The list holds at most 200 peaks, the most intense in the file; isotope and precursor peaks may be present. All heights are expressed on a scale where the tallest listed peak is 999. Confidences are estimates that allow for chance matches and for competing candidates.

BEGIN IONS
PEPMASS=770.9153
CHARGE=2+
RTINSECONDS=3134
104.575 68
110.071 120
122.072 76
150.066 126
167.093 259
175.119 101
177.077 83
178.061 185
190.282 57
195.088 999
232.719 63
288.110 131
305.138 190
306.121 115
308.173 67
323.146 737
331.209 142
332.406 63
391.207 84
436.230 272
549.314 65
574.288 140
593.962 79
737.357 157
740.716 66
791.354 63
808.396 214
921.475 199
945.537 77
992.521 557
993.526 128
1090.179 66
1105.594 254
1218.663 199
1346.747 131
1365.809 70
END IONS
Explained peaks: 175.119 -> y1 | 331.209 -> y3 | 574.288 -> y6 | 737.357 -> y7 | 808.396 -> y8 | 921.475 -> y9 | 992.521 -> y10 | 1105.594 -> y11 | 1346.747 -> y13 | 195.088 -> b2 | 323.146 -> b3 | 436.230 -> b4 | 549.314 -> b5 | 177.077 -> b2-H2O | 305.138 -> b3-H2O | 306.121 -> b3-NH3 | 167.093 -> a2 | 110.071 -> H immonium | 993.526 -> y10 isotope
Shortlist:
  GHQLIALAYGGEVGR - 99%
Mass error: +0.2 ppm; Cleavages seen: 10 of 14; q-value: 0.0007; Protein's organism: Methanocaldococcus jannaschii; Order taken from the database: G1-H2, G10-E12, V13-G14

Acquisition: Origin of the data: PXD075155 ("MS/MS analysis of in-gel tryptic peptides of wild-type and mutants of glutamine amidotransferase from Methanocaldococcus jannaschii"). organism=Methanocaldococcus jannaschii. Protease: trypsin. The mass spectrometer used for acquisition was Q Exactive HF.